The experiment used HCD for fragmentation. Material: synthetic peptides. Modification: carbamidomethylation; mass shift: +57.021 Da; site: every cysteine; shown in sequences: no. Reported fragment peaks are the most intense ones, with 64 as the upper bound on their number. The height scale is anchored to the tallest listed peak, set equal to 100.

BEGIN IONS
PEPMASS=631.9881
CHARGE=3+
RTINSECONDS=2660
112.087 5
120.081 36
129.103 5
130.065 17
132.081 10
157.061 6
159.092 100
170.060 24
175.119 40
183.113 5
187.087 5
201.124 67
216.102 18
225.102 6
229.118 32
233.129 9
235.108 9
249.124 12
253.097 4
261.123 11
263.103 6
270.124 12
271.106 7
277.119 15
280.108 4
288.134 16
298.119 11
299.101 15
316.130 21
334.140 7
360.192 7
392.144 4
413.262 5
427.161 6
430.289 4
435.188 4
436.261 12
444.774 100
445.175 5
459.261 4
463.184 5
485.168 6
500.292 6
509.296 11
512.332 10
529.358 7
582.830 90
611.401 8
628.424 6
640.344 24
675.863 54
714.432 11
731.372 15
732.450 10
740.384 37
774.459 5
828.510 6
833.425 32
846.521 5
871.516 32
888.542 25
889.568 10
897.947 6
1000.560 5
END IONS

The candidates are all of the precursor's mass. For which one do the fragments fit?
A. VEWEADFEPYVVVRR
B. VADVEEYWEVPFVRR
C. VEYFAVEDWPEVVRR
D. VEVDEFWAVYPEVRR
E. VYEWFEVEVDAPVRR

A, which is VEWEADFEPYVVVRR. Matched b and y ions by option: 14 for A, 3 for B, 6 for C, 5 for D and 3 for E.

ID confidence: 99%
Explained peaks:
175.12	y1
430.29	y3
529.36	y4
628.42	y5
888.54	y7
444.77	y7++
509.30	y8++
582.83	y9++
640.34	y10++
675.86	y11++
740.38	y12++
833.43	y13++
897.95	y14++
229.12	b2
413.26	y3-NH3
512.33	y4-NH3
611.40	y5-NH3
774.46	y6-NH3
871.52	y7-NH3
436.26	y7-NH3++
1000.56	y8-NH3
500.29	y8-H2O++
731.37	y12-H2O++
201.12	a2
233.13	internal-PY-CO
235.11	internal-DF-CO
249.12	internal-FE-CO
261.12	internal-PY
263.10	internal-DF
277.12	internal-FE
288.13	internal-EW-CO
298.12	internal-EW-H2O
316.13	internal-EW
334.14	internal-ADF
360.19	internal-PYV
392.14	internal-DFE
427.16	internal-EWE-H2O
445.18	internal-EWE
459.26	internal-PYVV
463.18	internal-EADF
714.43	internal-PYVVVR
112.09	imm(R-NH3)
120.08	imm(F)
159.09	imm(W)